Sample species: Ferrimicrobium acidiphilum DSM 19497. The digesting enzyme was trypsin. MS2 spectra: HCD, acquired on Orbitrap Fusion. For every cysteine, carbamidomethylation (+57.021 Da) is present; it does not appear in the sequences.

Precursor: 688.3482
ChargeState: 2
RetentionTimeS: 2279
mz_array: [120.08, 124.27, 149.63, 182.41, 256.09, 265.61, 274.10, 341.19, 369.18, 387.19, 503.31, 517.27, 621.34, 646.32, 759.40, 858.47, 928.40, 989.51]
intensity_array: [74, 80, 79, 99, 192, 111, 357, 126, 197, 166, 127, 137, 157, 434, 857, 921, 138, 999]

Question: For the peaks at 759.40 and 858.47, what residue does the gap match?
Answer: Subtraction gives 99.07, which matches the residue mass of valine (V) (99.07).

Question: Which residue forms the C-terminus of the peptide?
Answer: Arginine, symbol R.

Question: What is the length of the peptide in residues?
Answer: It contains 12 residues.

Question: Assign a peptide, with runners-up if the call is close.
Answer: DGTLMVLEDNLR, 99%

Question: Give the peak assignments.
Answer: 989.51 is y8, 858.47 is y7, 759.40 is y6, 646.32 is y5, 274.10 is b3, 369.18 is b4-H2O, 256.09 is b3-H2O, 387.19 is b4, 517.27 is y4

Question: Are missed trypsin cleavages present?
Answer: Count: 0.